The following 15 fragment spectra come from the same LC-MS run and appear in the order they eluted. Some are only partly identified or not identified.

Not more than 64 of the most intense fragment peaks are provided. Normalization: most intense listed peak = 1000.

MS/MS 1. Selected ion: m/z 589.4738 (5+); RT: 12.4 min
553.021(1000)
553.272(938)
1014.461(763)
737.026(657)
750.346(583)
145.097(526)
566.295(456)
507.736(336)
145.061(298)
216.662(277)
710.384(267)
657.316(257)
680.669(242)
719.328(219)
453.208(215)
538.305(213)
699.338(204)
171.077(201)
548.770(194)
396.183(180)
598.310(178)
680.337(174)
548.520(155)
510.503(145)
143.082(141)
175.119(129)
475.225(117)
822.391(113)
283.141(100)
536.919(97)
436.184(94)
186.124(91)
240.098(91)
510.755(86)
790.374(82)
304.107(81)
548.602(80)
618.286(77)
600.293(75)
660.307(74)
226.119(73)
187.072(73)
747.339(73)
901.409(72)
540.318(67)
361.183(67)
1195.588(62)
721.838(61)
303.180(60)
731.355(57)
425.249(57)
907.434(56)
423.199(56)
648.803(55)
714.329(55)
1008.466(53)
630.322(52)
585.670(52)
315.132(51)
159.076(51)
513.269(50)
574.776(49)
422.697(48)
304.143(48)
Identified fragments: 175.119 is y(1) | 303.180 is y(2) | 548.602 is b(15)^3 | 585.670 is prec-NH3^5 | 618.286 is y(5) | 714.329 is b(7) | 719.328 is y(6) | 790.374 is y(7) | 822.391 is b(15)^2
ID: QGRPGMSPEHEPPRSEGGQHATGEEQR at M+2 - 0.90
Order not fixed by the main ion series: Q1-S7, P8-S15, E16-H20, G23-E25

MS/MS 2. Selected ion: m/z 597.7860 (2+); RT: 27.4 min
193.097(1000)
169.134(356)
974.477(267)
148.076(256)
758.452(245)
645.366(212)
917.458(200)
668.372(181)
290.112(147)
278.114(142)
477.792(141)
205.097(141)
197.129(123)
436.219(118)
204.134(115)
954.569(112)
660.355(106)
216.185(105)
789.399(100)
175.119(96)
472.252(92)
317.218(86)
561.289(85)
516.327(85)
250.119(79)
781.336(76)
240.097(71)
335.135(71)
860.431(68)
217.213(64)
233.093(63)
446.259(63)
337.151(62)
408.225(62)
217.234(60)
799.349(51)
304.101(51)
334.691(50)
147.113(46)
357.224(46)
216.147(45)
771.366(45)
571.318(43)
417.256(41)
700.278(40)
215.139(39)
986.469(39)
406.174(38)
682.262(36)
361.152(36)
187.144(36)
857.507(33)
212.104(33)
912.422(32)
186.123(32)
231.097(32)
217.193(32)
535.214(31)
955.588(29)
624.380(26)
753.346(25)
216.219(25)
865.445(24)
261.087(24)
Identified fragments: 147.113 is y(1) | 186.123 is y(2)-H2O | 193.097 is a(1) | 204.134 is y(2) | 250.119 is a(2) | 278.114 is b(2) | 317.218 is y(3) | 335.135 is b(3) | 406.174 is b(4) | 446.259 is y(4) | 535.214 is b(5) | 561.289 is y(5) | 660.355 is y(6) | 789.399 is y(7) | 860.431 is y(8) | 917.458 is y(9) | 974.477 is y(10)
ID: (cam)-YGGAEVDELGK - 0.80

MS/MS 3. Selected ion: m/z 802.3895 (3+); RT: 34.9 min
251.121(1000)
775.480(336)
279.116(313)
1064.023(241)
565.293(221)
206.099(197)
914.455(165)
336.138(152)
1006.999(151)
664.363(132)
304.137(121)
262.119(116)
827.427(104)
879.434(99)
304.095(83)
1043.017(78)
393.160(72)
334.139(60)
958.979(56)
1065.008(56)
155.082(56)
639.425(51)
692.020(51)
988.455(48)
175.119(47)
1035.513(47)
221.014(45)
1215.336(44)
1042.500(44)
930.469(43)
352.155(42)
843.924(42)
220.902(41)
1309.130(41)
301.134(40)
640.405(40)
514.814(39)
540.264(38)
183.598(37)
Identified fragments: 155.082 is int GP | 175.119 is y(1) | 251.121 is a(2) | 262.119 is int FGG | 279.116 is b(2) | 336.138 is b(3) | 393.160 is b(4) | 565.293 is y(5) | 664.363 is y(6) | 827.427 is y(7) | 843.924 is y(15)^2 | 879.434 is y(16)^2 | 914.455 is y(8) | 1006.999 is y(19)^2 | 1035.513 is y(20)^2 | 1064.023 is y(21)^2
ID: MFGGPGTASRPSSTR(cit)SYVTTSTR - 0.35

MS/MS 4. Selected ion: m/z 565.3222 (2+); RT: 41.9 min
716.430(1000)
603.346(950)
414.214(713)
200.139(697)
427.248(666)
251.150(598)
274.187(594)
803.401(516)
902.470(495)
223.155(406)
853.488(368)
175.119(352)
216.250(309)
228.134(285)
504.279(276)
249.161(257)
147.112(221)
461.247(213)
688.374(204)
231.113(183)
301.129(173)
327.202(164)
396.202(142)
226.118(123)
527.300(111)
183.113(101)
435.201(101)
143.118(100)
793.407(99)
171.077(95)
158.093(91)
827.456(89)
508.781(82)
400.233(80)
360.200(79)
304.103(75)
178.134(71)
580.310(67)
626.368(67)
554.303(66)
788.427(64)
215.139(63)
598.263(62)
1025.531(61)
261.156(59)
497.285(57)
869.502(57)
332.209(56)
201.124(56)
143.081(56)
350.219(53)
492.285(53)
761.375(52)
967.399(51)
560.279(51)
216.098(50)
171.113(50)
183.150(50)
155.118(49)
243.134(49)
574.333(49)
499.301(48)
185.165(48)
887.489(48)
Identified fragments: 158.093 is y(1)-NH3 | 175.119 is y(1) | 183.113 is int VT-H2O | 201.124 is int VT | 223.155 is int HL-CO | 249.161 is a(2) | 251.150 is int HL | 274.187 is y(2) | 301.129 is int YH | 350.219 is int HLV | 396.202 is b(3)-H2O | 414.214 is b(3) | 427.248 is y(7)^2 | 499.301 is a(4) | 504.279 is y(4) | 508.781 is y(8)^2 | 527.300 is b(4) | 603.346 is y(5) | 626.368 is b(5) | 716.430 is y(6) | 853.488 is y(7)
ID: LYHLVTEVR - 0.99
Order not fixed by the main ion series: T6-E7

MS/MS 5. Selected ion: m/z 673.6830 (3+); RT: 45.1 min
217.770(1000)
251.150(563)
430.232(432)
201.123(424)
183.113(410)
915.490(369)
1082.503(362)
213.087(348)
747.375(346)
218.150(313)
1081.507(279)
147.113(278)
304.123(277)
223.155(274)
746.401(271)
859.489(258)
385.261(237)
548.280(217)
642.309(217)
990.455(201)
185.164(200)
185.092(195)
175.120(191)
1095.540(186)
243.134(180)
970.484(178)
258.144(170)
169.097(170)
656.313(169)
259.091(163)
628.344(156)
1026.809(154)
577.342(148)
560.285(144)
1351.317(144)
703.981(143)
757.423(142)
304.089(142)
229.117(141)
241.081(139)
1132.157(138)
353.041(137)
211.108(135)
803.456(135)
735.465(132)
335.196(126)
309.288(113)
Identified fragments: 147.113 is y(1) | 335.196 is y(3) | 548.280 is b(4) | 747.375 is b(6) | 757.423 is y(7) | 915.490 is y(9) | 990.455 is b(8)
ID: RIYDAQNELSAATHLTSK at M+1 - 0.90
Protein: DCC-interacting protein 13-alpha (APPL1, A5PKI0)
Location: 46-63
Order not fixed by the main ion series: R1-D4, A5-Q6, N7-E8, S10-A11, A12-L15, T16-S17

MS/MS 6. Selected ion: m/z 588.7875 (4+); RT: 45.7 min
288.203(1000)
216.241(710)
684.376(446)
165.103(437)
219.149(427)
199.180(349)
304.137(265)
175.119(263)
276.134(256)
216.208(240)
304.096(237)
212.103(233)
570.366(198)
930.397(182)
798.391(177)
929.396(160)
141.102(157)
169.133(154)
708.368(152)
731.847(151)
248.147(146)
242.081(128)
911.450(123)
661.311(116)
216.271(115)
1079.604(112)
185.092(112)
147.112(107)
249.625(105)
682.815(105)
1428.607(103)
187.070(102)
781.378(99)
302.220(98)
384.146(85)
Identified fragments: 175.119 is y(1) | 276.134 is b(2) | 288.203 is y(2) | 661.311 is y(5) | 731.847 is y(12)^2 | 781.378 is y(13)^2 | 911.450 is y(7)
ID: FQENGTIVVEGHELHEEDIR at M+1 - 0.90
Protein: Isoleucine--tRNA ligase, cytoplasmic (IARS1, A0AAA9TK25)
Location: 943-962
Order not fixed by the main ion series: F1-Q2, E3-I7, V9-E13, L14-H15, E16-D18

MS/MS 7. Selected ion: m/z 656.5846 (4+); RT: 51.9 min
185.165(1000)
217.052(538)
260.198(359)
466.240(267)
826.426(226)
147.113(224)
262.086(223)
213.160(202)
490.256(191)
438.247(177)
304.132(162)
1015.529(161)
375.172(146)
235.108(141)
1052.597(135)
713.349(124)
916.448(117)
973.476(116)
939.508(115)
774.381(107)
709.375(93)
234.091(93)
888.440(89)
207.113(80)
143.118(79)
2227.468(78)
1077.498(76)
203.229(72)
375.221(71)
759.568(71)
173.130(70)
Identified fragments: 147.113 is y(1) | 185.165 is a(2) | 213.160 is b(2) | 260.198 is y(2) | 375.221 is y(3) | 490.256 is y(4) | 774.381 is y(6) | 973.476 is y(18)^2 | 1077.498 is y(20)^2
ID: LVSGIAHPGPAAGVYETTQHFN(deam)DIK - 0.90
Protein: Lectin, mannose binding 1 (LMAN1, F1ME46)
Location: 474-498
Order not fixed by the main ion series: L1-V2, S3-I5, A6-H7, P8-Q19, H20-F21

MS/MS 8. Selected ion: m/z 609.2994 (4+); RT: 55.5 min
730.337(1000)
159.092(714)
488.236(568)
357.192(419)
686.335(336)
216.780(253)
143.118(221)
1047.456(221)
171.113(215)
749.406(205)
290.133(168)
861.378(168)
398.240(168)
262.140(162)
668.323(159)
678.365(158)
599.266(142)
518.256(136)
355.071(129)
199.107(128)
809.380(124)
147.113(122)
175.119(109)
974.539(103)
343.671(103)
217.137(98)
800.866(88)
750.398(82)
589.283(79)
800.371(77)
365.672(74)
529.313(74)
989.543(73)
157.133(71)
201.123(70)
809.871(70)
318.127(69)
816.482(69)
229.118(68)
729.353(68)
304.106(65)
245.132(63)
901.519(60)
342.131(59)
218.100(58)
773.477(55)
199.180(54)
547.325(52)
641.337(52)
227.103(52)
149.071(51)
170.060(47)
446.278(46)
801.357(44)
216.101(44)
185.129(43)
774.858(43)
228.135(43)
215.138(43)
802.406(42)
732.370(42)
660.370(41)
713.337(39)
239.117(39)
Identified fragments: 147.113 is y(1) | 262.140 is y(2) | 342.131 is int PED | 343.671 is y(6)^2 | 446.278 is b(4) | 488.236 is y(4) | 529.313 is b(5)-H2O | 547.325 is b(5) | 589.283 is y(5) | 668.323 is y(6)-H2O | 678.365 is b(6) | 686.335 is y(6) | 732.370 is b(7)-NH3 | 749.406 is b(7) | 809.380 is b(15)-H2O^2 | 809.871 is b(15)-NH3^2
ID: KGFITMALNSC(cam)HTSSLPTPEDK - 0.90
Order not fixed by the main ion series: K1-I4, L8-L16, P19-E20

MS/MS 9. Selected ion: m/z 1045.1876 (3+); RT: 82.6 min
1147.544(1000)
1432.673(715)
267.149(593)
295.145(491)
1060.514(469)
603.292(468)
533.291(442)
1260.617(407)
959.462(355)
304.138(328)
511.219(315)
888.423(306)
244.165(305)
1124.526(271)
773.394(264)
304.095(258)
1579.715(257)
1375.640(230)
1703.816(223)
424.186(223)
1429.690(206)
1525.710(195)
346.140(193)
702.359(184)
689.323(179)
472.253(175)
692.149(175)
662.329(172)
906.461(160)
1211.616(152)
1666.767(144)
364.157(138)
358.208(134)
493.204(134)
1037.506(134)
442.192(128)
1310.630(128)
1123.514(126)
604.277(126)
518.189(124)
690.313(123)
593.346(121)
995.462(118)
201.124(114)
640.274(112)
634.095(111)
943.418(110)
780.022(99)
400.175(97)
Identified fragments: 267.149 is y(5)^2 | 533.291 is y(5) | 662.329 is y(6) | 906.461 is y(8) | 995.462 is b(10)-H2O | 1060.514 is y(20)^2 | 1211.616 is b(12) | 1429.690 is b(14) | 1703.816 is y(16)
ID: HTELSVASTSVVSMPSEQSVAVMLEPSTTK at M+1 - 0.60

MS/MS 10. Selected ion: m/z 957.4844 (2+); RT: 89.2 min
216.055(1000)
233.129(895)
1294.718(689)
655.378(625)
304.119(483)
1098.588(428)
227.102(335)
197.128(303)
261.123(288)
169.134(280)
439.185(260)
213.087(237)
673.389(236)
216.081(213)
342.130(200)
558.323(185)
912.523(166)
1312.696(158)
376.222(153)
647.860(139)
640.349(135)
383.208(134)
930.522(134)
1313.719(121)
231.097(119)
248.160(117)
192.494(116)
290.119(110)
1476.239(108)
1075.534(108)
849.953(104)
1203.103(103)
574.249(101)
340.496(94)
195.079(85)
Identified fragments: no ion series assigned
ID: unassigned

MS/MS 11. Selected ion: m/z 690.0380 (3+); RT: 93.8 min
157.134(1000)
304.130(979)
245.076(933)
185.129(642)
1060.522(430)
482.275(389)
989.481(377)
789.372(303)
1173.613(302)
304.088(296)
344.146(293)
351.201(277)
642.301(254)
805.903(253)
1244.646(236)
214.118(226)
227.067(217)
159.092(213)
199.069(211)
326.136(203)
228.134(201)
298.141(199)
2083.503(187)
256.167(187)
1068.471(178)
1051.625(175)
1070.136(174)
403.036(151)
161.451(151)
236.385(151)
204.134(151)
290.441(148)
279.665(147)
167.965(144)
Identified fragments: 157.134 is a(2) | 185.129 is b(2) | 228.134 is int AGV | 256.167 is b(3) | 482.275 is y(4) | 642.301 is y(5) | 789.372 is y(6) | 989.481 is y(8) | 1060.522 is y(9) | 1173.613 is y(10) | 1244.646 is y(11)
ID: ALAGVVNAQALASIFC(cam)PHTK - 0.90
Protein: D-3-phosphoglycerate dehydrogenase (PHGDH, Q5EAD2)
Location: 311-330
Order not fixed by the main ion series: A1-L2, G4-Q9, S13-I14, P17-K20

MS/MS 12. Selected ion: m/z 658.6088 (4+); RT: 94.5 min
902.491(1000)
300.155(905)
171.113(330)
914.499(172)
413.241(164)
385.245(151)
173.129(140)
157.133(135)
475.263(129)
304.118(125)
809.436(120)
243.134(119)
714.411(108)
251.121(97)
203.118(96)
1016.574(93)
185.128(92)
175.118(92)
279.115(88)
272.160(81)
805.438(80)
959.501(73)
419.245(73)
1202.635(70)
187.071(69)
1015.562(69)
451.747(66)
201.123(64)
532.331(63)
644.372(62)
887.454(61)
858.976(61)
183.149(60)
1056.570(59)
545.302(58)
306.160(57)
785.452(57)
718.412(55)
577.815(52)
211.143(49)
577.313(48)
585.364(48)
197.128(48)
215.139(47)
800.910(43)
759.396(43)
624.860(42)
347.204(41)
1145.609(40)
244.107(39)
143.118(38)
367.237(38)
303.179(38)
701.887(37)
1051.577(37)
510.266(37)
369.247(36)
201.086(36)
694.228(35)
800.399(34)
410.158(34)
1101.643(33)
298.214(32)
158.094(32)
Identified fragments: 158.094 is y(1)-NH3 | 175.118 is y(1) | 300.155 is int AEV | 347.204 is y(3) | 475.263 is y(4) | 585.364 is b(5) | 714.411 is b(6) | 785.452 is b(7) | 800.910 is y(14)-NH3^2 | 809.436 is y(14)^2 | 858.976 is y(15)^2 | 902.491 is y(8) | 914.499 is b(8)
ID: TRLTLEAEVSELRTELSNLQTAR at M+1 - 0.90
Protein: Myosin heavy chain 14 (MYH14, A0AAA9S4Q7)
Location: 1337-1359
Order not fixed by the main ion series: T1-L5, S10-E15, L16-L19, T21-A22

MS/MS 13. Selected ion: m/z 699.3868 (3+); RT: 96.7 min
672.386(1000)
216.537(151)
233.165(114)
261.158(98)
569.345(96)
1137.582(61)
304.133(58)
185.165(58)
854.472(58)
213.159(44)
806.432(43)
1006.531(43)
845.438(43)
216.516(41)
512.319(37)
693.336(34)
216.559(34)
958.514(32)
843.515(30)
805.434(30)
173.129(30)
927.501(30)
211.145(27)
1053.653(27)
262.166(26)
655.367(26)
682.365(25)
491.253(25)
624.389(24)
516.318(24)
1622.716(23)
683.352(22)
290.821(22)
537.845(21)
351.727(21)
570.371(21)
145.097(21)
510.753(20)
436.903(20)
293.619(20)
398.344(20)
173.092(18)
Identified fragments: 185.165 is a(2) | 213.159 is b(2) | 261.158 is y(2) | 516.318 is y(5) | 570.371 is b(5) | 845.438 is y(8) | 927.501 is b(8) | 958.514 is y(9) | 1006.531 is b(9)-H2O
ID: IVMLINENPLLAEEAALNK at M+1 - 0.90
Protein: Ankyrin repeat and MYND domain-containing protein 2 (ANKMY2, Q0VCS9)
Location: 178-196
Order not fixed by the main ion series: I1-V2, M3-I5, N6-N8, P9-L10, A12-E14, A15-L17, N18-K19

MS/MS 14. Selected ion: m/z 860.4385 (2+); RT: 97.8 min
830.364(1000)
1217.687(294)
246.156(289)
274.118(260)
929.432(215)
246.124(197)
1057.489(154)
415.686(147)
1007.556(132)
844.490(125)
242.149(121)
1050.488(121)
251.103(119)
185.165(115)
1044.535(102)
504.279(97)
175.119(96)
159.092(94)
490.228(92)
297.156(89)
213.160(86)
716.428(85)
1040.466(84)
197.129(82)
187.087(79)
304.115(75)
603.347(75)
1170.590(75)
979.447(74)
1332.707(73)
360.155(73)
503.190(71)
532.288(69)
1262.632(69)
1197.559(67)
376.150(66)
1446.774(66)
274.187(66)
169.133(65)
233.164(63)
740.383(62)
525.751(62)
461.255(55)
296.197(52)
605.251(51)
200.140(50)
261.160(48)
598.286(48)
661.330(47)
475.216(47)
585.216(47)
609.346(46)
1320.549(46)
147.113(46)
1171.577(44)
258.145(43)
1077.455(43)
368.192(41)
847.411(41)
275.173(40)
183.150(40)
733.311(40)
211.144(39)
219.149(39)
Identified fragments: 159.092 is Imm-W | 175.119 is y(1) | 246.124 is a(2) | 274.118 is b(2) | 274.187 is y(2) | 503.190 is b(4) | 504.279 is y(4) | 603.347 is y(5) | 609.346 is y(10)^2 | 716.428 is y(6) | 844.490 is y(7) | 1007.556 is y(8) | 1217.687 is y(10) | 1332.707 is y(11) | 1446.774 is y(12)
ID: SWNDPLYQLVTEVR - 0.75

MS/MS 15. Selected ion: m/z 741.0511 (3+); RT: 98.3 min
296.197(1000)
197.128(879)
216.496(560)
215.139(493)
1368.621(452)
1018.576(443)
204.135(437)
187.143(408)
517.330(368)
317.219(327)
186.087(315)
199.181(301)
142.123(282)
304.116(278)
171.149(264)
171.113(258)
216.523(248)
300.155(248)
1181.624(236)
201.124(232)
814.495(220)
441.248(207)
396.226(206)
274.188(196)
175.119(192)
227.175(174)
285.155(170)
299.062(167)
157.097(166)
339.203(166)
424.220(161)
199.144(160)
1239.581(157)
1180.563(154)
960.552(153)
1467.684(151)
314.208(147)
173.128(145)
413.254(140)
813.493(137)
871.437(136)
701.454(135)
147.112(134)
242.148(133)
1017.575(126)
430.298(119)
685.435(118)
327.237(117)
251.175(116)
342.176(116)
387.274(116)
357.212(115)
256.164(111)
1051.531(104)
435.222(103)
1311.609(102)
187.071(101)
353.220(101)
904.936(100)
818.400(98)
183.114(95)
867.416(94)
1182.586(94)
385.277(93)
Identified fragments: 147.112 is y(1) | 187.143 is a(2) | 197.128 is b(2)-H2O | 204.135 is y(2) | 215.139 is b(2) | 256.164 is int VVG | 285.155 is int VGQ | 296.197 is b(3)-H2O | 314.208 is b(3) | 317.219 is y(3) | 342.176 is int GVGQ | 357.212 is int TVVG | 430.298 is y(4) | 517.330 is y(5) | 701.454 is y(7) | 867.416 is y(15)-H2O^2 | 904.936 is y(16)^2 | 1180.563 is y(9) | 1311.609 is y(10) | 1368.621 is y(11) | 1467.684 is y(12)
ID: ITVVGVGQVGMAC(gsh)AISILGK - 0.90
Order not fixed by the main ion series: I1-T2, G5-Q8, A12-C13, A14-I15

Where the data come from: The analysed material came from Bos taurus. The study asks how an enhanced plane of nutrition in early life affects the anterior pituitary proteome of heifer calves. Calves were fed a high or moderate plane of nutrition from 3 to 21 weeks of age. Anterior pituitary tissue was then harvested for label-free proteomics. Sample details: material: anterior pituitary; treatment: high plane of nutrition; time: 21 weeks of age. Protein digestion was performed with trypsin. Setup: Q Exactive HF, HCD.